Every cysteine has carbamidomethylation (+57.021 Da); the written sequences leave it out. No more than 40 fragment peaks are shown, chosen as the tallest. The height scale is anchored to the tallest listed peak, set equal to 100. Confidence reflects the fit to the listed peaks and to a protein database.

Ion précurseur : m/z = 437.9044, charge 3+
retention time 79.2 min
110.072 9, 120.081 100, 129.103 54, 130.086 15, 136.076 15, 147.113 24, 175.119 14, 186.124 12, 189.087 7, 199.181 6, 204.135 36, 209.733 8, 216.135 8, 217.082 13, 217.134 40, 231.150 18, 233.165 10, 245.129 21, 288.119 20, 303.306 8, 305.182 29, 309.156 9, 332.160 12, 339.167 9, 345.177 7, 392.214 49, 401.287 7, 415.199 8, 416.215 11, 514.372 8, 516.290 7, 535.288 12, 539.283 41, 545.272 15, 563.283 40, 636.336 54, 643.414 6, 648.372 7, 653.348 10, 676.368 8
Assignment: KSEAFLPFSTGK [confident, 99%]
Modified residues: none | Mass error: +3.3 ppm | Explained intensity: 81% | Bonds covered: 10 of 11 | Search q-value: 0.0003 | Residues the ladder does not order: K1-S2
Fragment annotation: 147.113 (y1+), 204.135 (y2+), 305.182 (y3+), 392.214 (y4+), 539.283 (y5+), 636.336 (y6+), 216.135 (b2+), 345.177 (b3+), 416.215 (b4+), 563.283 (b5+), 676.368 (b6+), 129.103 (y1-H2O+), 130.086 (y1-NH3+), 186.124 (y2-H2O+), 545.272 (b5-H2O+), 535.288 (a5+), 648.372 (a6+), 189.087 (internal ST), 217.082 (internal SE), 217.134 (internal PF-CO), 245.129 (internal PF), 288.119 (internal SEA), 332.160 (internal PFS), 120.081 (immonium F)

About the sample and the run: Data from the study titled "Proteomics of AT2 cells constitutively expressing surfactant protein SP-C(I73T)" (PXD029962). Species of origin: Mus musculus. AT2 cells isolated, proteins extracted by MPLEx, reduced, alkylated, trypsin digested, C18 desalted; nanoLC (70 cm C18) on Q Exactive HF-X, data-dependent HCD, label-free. Sample details: strain: C57BL/6J; material: isolated lung alveolar type 2 cells; genotype: Sftpc I73T knock-in with Emc3 deletion in AT2 cells (I73T/CreERT;Emc3 flox/flox). Proteolytic enzyme: trypsin. The data were collected using HCD fragmentation.